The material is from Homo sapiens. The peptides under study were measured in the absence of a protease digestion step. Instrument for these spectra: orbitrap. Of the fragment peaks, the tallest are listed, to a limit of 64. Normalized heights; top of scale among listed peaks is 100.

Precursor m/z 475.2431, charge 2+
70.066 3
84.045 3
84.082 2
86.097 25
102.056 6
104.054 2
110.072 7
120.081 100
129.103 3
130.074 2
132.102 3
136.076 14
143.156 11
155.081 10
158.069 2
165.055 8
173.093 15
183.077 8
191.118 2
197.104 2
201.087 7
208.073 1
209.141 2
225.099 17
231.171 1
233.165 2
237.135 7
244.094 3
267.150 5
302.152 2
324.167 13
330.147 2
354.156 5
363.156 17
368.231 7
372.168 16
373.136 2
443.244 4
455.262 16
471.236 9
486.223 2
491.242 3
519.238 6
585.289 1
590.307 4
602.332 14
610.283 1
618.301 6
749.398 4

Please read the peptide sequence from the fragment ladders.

The neutral mass calculated from the precursor m/z 475.2431 and charge 2+ is 948.472 Da.

y ions, from the C-terminus, starting at water plus a proton (19.018):
y1 132.102: +113.084 = L/I
y2 231.171: +99.069 = V
y3 368.231: +137.060 = H
y4 455.262: +87.031 = S
y5 602.332: +147.070 = F
y6 749.398: +147.066 = F
Beyond the last y ion, up to the whole peptide (MH+): 200.08 = a gap that could be A + E, or C + P

These singly charged ions give only part of the sequence: [gap 200.08]FFSHVL. Leu and Ile weigh the same, so both are written L.

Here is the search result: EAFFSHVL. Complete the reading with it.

The gap of 200.08 is EA, calculated 200.080.
Total: 948.471 Da calculated, 948.472 Da from the precursor.

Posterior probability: 0.99
Peak annotations:
132.102  y1
231.171  y2
368.231  y3
455.262  y4
602.332  y5
749.398  y6
201.087  b2
183.077  b2-H2O
330.147  b3-H2O
102.056  a1
173.093  a2
197.104  int(SH-CO)
209.141  int(HV-CO)
225.099  int(SH)
237.135  int(HV)
324.167  int(SHV)
354.156  int(FSH-H2O)
372.168  int(FSH)
471.236  int(FSHV)
519.238  int(FFSH)
84.045  imm. E-H2O
86.097  imm. L/I
110.072  imm. H
120.081  imm. F